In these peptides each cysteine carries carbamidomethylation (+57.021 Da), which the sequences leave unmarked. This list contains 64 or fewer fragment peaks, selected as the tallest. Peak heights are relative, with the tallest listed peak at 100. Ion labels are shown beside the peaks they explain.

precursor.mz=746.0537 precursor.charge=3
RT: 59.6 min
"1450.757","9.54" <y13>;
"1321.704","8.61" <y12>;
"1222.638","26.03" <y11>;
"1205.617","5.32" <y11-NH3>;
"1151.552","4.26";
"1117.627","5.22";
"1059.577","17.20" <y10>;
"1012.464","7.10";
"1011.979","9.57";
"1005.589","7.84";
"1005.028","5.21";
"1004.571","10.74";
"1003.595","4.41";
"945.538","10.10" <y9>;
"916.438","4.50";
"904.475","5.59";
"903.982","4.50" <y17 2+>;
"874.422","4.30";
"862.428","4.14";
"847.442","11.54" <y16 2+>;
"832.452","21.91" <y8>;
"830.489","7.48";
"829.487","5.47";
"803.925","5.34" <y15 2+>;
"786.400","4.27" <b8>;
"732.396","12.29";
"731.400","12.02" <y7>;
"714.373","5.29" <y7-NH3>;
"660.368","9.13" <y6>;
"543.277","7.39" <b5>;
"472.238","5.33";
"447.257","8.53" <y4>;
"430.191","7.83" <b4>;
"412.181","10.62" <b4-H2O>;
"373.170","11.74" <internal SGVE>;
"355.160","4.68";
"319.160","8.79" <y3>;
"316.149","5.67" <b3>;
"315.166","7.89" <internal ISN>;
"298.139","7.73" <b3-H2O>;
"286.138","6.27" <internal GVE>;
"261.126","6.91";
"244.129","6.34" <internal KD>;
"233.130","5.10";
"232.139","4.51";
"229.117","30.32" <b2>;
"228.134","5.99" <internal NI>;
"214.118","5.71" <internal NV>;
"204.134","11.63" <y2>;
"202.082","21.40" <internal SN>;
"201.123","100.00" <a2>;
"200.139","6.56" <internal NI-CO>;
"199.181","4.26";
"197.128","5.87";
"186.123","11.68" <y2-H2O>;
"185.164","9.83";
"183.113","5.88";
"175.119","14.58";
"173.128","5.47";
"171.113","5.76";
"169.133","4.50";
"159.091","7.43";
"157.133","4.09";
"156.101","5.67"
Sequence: DISNISGVEVYNLTANVKDGK
Confidence: 99%
Elemental formula: C96H158N26O35
Error: +0.4 ppm
Share of listed intensity explained: 69%
Cleavages seen: 16 of 20
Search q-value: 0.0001
Residues whose order the peaks leave open: D1-I2, G7-V8, N16-V17, G20-K21

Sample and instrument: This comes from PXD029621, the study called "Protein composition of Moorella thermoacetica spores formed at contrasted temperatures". The specimen is from Moorella thermoacetica ATCC 39073. Protease for the digest: trypsin. The fragmentation method was HCD, and the measurements were made on Exactive Plus.